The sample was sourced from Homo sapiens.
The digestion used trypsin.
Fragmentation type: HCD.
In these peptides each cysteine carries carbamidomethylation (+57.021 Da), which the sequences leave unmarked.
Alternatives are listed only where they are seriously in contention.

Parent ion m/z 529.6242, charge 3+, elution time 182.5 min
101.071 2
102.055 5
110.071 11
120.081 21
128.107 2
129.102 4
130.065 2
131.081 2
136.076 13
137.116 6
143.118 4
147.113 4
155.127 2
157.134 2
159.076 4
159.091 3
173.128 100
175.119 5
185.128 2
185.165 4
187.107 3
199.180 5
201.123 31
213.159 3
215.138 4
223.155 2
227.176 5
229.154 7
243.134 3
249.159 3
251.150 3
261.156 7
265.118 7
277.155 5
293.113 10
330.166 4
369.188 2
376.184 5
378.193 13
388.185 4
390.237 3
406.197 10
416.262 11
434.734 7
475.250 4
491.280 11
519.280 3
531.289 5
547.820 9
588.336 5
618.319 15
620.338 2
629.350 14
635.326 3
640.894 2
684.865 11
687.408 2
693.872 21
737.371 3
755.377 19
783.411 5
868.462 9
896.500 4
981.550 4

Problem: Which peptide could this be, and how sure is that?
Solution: SLEYLLLHSN(deam)QLR (probable, 95%)

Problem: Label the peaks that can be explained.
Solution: imm. Q (101.071), imm. E (102.055), imm. H (110.071), imm. Y (136.076), a2 (173.128), y1 (175.119), internal-LL-CO (199.180), b2 (201.123), internal-LE-CO (215.138), internal-LH-CO (223.155), internal-LL (227.176), internal-LE (243.134), internal-YL-CO (249.159), internal-LH (251.150), internal-EY-CO (265.118), internal-YL (277.155), internal-EY (293.113), b3 (330.166), y6-H2O²⁺ (369.188), y6²⁺ (378.193), internal-LEY-H2O (388.185), internal-YLL (390.237), internal-LEY (406.197), y3 (416.262), y7²⁺ (434.734), y8²⁺ (491.280), internal-LEYL (519.280), y4 (531.289), y9²⁺ (547.820), y5 (618.319), y10²⁺ (629.350), y11-H2O²⁺ (684.865), y11²⁺ (693.872), y6-H2O (737.371), y6 (755.377), y7 (868.462), y8 (981.550)